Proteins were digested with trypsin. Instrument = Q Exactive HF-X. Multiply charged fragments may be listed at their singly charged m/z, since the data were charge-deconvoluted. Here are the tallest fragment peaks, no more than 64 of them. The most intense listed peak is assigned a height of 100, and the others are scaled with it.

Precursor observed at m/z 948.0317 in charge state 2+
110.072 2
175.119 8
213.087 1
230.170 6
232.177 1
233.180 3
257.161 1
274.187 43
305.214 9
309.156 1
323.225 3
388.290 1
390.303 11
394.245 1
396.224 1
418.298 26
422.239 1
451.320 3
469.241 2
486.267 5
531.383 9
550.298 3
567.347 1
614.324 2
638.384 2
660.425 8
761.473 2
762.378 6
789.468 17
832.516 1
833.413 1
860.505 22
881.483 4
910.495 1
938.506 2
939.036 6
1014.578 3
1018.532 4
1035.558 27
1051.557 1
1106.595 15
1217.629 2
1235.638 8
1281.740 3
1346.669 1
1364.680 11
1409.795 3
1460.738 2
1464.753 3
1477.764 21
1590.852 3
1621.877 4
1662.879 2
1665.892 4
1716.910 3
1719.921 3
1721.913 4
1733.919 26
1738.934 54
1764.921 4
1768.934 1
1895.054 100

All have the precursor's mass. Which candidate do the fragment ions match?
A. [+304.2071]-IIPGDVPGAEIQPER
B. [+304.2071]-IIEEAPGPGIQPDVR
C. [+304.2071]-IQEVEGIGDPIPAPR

Option B: [+304.2071]-IIEEAPGPGIQPDVR. How many b and y ions does each candidate match? 5 for A, 20 for B and 3 for C.

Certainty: almost certain, 99%
Fragment annotation: y1 at 175.119; internal PD at 213.087; y2-NH3 at 257.161; y2 at 274.187; cleaved tag at 305.214; internal PGPG at 309.156; a1 at 390.303; internal PGIQ at 396.224; b1 at 418.298; internal PGPGI at 422.239; y4-NH3 at 469.241; y4 at 486.267; b2 at 531.383; internal PGPGIQ at 550.298; y5 at 614.324; b3 at 660.425; a4 at 761.473; b4 at 789.468; b5 at 860.505; y8 at 881.483; y9 at 938.506; b7 at 1014.578; y10-NH3 at 1018.532; y10 at 1035.558; y11 at 1106.595; y12-H2O at 1217.629; y12 at 1235.638; b10 at 1281.740; y13-H2O at 1346.669; y13 at 1364.680; b11 at 1409.795; y14-NH3 at 1460.738; y14 at 1477.764; b13 at 1621.877; parent at 1895.054